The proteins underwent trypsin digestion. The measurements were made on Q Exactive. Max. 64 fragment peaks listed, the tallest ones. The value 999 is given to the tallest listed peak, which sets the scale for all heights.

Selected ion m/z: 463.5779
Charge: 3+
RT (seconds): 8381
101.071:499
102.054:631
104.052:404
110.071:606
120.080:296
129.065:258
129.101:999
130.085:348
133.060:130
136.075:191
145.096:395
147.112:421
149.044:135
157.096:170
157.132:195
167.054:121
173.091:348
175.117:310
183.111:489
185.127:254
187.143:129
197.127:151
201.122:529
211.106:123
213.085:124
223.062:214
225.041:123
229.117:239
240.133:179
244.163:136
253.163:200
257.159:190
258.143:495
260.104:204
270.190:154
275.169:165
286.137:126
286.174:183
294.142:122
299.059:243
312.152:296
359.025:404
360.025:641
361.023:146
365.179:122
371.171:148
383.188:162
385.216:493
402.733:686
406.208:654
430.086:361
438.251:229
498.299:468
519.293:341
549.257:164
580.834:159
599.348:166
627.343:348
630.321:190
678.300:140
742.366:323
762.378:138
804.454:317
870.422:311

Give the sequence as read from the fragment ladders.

The uncharged mass of the precursor at m/z 463.5779 (3+) is 1387.712 Da.

y series from the C-terminal end, starting value H2O + H+ (19.018):
y1 147.112: +128.094 = K
y2 275.169: +128.057 = Q
y3 406.208: +131.039 = M
y4 519.293: +113.085 = L/I
y6 762.378: +243.085 = tentatively D + Q, or E + N, or G + W, order unknown
MH+ minus the last y ion: 626.34 = an unassigned stretch

Start at 1.007 (a proton) and follow the b series from the N-terminus:
b2 270.190: +269.183 = tentatively L/I + R, order unknown
b3 385.216: +115.026 = D
b4 498.299: +113.083 = L/I
b5 627.343: +129.044 = E
b6 742.366: +115.023 = D
b7 870.422: +128.056 = Q

So far the sequence reads {269.183}DLEDQLMQK, with masses in place of the unread parts. I and L are not distinguished.

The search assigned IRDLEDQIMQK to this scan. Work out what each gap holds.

The gap of 269.183 is IR, calculated 269.185.
Total: 1387.713 Da calculated, 1387.712 Da from the precursor.

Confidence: 99%
Peak assignments: y1-18 129.10 | y3 406.21 | imm E 102.05 | imm Q 101.07 | y2-17 258.14 | b3 385.22 | b4 498.30 | y1 147.11 | imm M 104.05 | b5 627.34 | y1-17 130.09 | y4 519.29 | b6 742.37 | b7 870.42 | b2-17 253.16 | y5-17 630.32 | y2-18 257.16 | a5 599.35 | y2 275.17 | b2 270.19 | y6 762.38